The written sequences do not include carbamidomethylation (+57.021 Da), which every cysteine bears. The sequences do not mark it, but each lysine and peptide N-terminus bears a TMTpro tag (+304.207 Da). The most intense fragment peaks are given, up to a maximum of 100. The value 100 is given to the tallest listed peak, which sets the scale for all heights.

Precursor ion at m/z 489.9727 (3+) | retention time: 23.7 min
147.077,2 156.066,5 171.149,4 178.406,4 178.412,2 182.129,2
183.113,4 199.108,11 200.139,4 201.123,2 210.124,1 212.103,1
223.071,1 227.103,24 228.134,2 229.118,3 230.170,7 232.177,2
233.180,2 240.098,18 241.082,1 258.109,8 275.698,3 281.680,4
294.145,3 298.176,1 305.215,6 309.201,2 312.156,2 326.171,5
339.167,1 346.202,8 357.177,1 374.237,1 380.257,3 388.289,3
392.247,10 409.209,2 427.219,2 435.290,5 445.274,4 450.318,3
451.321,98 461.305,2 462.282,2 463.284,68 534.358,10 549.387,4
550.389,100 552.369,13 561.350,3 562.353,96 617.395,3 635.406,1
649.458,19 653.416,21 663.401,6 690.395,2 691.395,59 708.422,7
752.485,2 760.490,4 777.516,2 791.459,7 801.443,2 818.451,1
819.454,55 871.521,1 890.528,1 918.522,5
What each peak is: int. QV-CO 200.139, int. VE-CO 201.123, int. QV 228.134, int. VE 229.118, int. EQ-H2O 240.098, int. EQ 258.109, y2++ 275.698, intact tag 305.215, int. VEQ-H2O 339.167, int. VEQ 357.177, b1 392.247, a2 435.290, b2-H2O 445.274, y1 451.321, b2 463.284, a3 534.358, y2 550.389, b3 562.353, y3 649.458, a4 663.401, b4 691.395, y4-NH3 760.490, y4 777.516, a5 791.459, b5-H2O 801.443, b5 819.454, a6 890.528, b6 918.522
Ranked matches: {"SAVEQVVK": "firm"}
Modifications: only the fixed ones | Elemental formula: C53[13C]14H116N12[15N]4O19 | Intensity explained: 78% | Backbone bonds with an ion: 7 of 7 | Organism: Homo sapiens

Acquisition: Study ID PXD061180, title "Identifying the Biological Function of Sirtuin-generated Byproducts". The sample was prepared from Homo sapiens. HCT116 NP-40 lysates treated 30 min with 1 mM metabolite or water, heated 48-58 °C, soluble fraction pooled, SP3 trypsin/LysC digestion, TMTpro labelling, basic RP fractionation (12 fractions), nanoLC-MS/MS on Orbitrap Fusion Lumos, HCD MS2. Conditions of this sample: strain: HCT116; material: cell lysate; extract: soluble fraction after 48-58 °C heat gradient; multiplexed treatments: water control, O-acetyl-ADP-ribose, ADP-ribose, nicotinamide, NAD, AMP (1 mM each). Protease: trypsin. Data were collected with HCD fragmentation on Orbitrap Fusion Lumos.